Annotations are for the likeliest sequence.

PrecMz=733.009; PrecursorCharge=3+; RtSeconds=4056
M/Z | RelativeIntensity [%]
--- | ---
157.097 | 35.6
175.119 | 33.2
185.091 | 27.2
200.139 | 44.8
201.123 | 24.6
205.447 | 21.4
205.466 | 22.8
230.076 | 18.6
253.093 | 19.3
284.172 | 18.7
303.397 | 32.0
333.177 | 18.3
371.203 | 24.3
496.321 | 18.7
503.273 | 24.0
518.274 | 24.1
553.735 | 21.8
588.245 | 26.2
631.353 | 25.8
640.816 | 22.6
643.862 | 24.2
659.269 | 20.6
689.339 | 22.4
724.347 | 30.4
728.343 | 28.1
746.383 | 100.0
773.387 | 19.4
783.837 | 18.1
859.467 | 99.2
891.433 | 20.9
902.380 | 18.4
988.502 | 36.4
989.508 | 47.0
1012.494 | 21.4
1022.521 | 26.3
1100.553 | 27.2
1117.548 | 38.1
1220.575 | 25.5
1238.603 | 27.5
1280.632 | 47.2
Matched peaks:
y2 +HK 284.17
y3 +S 371.20
y4 +F 518.27
y5 +L 631.35
y6 +D 746.38
y7 +L 859.47
y8 +Y 1022.52
b2 +(+57.02)-GD 230.08
b10++ 588.25
b13++ +YLD 783.84
Ranking:
  (+57.02)-GDSKKDDEENYLDLFSHK (about even, 40%)

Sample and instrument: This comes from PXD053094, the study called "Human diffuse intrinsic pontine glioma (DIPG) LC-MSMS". The material is from Homo sapiens. Recorded for this sample: material: anti-Flag immunoprecipitate from whole-cell lysate; extract: Flag affinity pull-down, SDS-PAGE gel bands. Enzyme used for proteolysis: trypsin. For these measurements the instrument was Q Exactive HF and fragmentation was done by HCD.